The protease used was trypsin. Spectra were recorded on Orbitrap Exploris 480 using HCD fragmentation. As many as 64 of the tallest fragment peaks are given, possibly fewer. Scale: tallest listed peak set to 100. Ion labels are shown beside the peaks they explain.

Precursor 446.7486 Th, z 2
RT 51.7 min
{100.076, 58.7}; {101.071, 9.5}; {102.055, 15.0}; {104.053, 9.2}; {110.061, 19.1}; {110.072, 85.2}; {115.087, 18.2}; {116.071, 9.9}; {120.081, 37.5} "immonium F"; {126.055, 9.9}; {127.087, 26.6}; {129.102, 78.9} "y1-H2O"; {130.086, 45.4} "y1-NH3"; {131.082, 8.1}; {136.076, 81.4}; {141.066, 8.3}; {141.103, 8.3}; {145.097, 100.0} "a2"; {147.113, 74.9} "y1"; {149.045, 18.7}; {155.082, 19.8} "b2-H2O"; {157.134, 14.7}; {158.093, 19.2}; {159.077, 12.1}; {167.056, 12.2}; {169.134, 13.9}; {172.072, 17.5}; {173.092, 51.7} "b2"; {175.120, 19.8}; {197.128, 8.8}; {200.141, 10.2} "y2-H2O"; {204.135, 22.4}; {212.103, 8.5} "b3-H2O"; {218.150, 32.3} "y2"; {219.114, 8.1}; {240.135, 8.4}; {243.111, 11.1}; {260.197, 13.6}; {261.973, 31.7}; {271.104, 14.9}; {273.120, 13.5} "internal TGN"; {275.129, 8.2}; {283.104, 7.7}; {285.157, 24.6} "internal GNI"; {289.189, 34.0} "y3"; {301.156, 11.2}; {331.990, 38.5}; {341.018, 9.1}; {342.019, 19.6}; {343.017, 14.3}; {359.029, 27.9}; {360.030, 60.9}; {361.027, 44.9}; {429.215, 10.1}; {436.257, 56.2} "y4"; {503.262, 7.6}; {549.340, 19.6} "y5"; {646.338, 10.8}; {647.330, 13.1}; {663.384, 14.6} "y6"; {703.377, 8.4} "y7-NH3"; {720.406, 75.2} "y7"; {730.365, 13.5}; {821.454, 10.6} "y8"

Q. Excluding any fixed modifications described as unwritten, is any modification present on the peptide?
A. Nope.

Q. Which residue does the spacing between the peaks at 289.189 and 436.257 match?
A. Peak-to-peak difference 147.068; matches phenylalanine (F), residue mass 147.068.

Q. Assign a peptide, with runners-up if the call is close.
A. ATGNIFAAK
Est. probability: 0.99

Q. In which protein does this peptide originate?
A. Hemolin (A0A8R2M820), residues 8964 to 8972; it is shared, with other genes numbering 1.

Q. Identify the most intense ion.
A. m/z 145.097 represents a2, namely the first 2 residues (AT), charge 1+, minus CO.

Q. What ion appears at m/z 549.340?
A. The identity of the m/z 549.340 peak is y5: the last 5 residues (IFAAK), charge 1+.